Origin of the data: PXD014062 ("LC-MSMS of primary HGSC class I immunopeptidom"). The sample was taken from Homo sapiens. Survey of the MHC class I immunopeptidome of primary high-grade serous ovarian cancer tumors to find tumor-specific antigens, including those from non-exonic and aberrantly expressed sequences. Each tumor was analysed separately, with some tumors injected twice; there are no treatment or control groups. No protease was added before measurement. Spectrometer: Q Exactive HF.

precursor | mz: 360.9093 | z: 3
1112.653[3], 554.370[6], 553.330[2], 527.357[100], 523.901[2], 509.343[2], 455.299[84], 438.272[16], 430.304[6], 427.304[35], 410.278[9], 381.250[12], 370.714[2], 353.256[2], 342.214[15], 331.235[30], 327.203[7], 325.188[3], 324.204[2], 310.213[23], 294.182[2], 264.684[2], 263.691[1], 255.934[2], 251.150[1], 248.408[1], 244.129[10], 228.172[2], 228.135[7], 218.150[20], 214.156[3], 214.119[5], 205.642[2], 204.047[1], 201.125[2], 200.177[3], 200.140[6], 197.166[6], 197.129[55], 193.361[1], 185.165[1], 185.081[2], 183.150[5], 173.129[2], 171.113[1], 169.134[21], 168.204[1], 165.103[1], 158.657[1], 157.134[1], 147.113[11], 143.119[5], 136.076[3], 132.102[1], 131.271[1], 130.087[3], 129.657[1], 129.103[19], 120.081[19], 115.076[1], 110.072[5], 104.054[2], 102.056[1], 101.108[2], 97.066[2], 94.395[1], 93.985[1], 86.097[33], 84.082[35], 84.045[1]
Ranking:
#1 KVNIVPVIAK, probability 0.99
Modifications: none; Elemental formula: C51H93N13O12; Monoisotopic mass: 1079.7067 Da; Precursor error: -0.5 ppm; Explained intensity: 83%; Bond coverage: 8 of 9; Source protein: Septin-2 (SEPTIN2, Q15019); Observed mass: 1079.706 Da; Order not shown by the fragments: K1-V2
Labelled peaks: 147.11 -> y1; 218.15 -> y2; 331.24 -> y3; 430.30 -> y4; 527.36 -> y5; 228.17 -> b2; 342.21 -> b3; 455.30 -> b4; 554.37 -> b5; 129.10 -> y1-H2O; 130.09 -> y1-NH3; 200.14 -> y2-H2O; 201.13 -> y2-NH3; 324.20 -> b3-H2O; 325.19 -> b3-NH3; 438.27 -> b4-NH3; 101.11 -> a1; 200.18 -> a2; 427.30 -> a4; 169.13 -> int VP-CO; 197.13 -> int VP; 214.12 -> int VN; 228.14 -> int NI; 310.21 -> int IVP; 327.20 -> int VNI; 381.25 -> int PVIA; 84.08 -> immonium K-NH3; 86.10 -> immonium L/I